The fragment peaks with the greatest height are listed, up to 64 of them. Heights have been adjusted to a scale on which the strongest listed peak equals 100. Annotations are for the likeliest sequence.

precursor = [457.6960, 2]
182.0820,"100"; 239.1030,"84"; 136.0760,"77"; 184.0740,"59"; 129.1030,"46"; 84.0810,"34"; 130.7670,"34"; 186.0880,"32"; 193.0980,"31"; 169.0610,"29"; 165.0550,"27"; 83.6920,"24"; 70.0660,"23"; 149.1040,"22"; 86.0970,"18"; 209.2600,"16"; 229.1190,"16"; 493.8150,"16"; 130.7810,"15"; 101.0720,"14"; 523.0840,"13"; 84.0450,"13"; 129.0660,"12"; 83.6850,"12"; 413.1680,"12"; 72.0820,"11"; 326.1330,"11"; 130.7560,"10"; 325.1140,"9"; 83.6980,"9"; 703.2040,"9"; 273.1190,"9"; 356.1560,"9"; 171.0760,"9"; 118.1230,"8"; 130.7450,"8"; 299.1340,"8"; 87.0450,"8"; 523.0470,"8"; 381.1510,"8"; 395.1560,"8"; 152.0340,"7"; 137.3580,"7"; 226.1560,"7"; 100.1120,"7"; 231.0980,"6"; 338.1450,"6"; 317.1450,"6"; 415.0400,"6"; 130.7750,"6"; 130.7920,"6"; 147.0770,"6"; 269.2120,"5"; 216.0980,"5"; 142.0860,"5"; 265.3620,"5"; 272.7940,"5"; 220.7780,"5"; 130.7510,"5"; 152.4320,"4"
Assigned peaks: 182.08 -> y1 +Y, 239.10 -> y2 +G, 326.13 -> y3 +S, 413.17 -> y4 +S, 186.09 -> b2 +GQ, 273.12 -> b3 +S, 395.16 -> y4-H2O, 169.06 -> b2-NH3, 356.16 -> b4-H2O, 299.13 -> int(QST-H2O), 317.15 -> int(QST), 84.05 -> imm. Q-NH3, 101.07 -> imm. Q, 136.08 -> imm. Y
Proposed sequence: GQSTQSSGY
Match probability: 99%
Monoisotopic mass: 913.3777 Da
Error: -0.3 ppm
Bond coverage: 6 of 8
Organism: Homo sapiens
Precursor neutral mass: 913.377 Da

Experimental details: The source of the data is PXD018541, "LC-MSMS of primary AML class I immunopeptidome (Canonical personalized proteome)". Species sampled: Homo sapiens. About 98 million thawed leukemic blasts were snap-frozen. MHC class I peptides were immunopurified and analysed by label-free LC-MS/MS on a Q Exactive HF, mostly in two technical replicates per sample. Conditions of this sample: material: leukemic blasts; clinical group: acute myeloid leukemia; extract: MHC class I peptides. Protease digestion: not performed. Spectrometer: Q Exactive HF.